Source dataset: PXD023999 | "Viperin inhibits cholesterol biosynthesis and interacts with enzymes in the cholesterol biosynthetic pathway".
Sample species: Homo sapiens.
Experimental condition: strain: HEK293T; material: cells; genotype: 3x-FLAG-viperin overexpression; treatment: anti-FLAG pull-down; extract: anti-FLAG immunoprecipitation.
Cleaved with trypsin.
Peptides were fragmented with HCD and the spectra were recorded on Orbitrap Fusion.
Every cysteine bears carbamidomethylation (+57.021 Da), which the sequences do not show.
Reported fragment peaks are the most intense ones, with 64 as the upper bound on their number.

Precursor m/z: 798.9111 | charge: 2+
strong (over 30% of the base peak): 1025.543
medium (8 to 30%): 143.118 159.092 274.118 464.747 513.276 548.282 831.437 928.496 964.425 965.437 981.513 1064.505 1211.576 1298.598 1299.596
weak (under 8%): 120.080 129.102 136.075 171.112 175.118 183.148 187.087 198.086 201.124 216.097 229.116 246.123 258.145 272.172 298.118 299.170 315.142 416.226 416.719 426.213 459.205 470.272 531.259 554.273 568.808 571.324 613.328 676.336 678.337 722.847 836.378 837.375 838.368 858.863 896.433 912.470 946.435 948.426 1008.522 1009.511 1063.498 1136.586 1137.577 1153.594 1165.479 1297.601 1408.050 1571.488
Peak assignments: 175.118 = y1, 272.172 = y2, 470.272 = y4, 571.324 = y5, 831.437 = y7, 416.226 = y7^2, 928.496 = y8, 464.747 = y8^2, 1025.543 = y9, 513.276 = y9^2, 1153.594 = y10, 171.112 = b2, 258.145 = b3, 1008.522 = y9-17, 1136.586 = y10-17, 426.213 = b4-18, 554.273 = b5-18, 143.118 = a2, 201.124 = int. LS, 246.123 = int. SW-28, 274.118 = int. SW, 136.075 = Imm-Y, 159.092 = Imm-W
Call: GLSWQPPPYTPTPR
Conf.: 99%
PTMs: none | Chemical formula: C75H109N19O20 | Theoretical neutral mass: 1595.8096 Da | Error: -1.2 ppm | Intensity explained: 54% | Bond coverage: 10 of 13